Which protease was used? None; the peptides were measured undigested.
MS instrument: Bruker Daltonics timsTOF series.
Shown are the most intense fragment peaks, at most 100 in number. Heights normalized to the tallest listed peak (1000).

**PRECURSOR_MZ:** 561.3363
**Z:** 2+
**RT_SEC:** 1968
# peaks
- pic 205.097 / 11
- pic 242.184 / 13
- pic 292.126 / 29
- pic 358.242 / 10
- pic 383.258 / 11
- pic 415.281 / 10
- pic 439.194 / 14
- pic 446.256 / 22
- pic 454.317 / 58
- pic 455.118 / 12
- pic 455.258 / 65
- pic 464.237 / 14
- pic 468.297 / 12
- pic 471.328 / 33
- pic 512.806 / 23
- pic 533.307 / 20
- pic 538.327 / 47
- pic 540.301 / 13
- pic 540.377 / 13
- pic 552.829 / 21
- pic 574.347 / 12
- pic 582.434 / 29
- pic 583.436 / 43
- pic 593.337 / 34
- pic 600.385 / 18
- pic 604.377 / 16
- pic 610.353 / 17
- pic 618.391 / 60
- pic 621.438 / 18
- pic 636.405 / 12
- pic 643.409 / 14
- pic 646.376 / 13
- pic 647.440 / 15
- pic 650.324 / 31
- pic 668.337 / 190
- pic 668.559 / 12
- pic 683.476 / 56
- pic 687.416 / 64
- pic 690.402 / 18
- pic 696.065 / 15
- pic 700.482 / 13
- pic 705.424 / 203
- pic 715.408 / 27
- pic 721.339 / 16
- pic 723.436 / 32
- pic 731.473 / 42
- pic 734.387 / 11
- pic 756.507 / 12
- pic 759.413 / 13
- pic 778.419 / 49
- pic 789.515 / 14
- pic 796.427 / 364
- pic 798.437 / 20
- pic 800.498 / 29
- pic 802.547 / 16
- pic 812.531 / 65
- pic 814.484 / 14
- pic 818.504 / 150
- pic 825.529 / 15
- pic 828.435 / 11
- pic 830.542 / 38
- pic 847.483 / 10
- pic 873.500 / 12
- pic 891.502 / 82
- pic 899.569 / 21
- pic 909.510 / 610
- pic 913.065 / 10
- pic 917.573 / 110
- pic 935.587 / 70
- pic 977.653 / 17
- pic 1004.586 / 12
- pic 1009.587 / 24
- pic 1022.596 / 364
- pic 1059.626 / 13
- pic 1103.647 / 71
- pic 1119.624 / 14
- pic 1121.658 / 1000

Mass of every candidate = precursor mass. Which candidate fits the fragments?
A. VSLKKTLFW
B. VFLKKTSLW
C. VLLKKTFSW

Option C, VLLKKTFSW. The b and y ion matches total 5 for A, 3 for B and 12 for C.

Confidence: confident, 99%
Peak annotations:
  205.097 y1
  242.184 internal LK
  292.126 y2
  358.242 internal KKT
  439.194 y3
  446.256 y7-H2O++
  455.258 y7++
  471.328 internal LKKT
  582.434 b5
  650.324 y5-H2O
  668.337 y5
  683.476 b6
  778.419 y6-H2O
  796.427 y6
  802.547 a7
  812.531 b7-H2O
  830.542 b7
  891.502 y7-H2O
  899.569 b8-H2O
  909.510 y7
  917.573 b8
  1004.586 y8-H2O
  1022.596 y8
  1121.658 precursor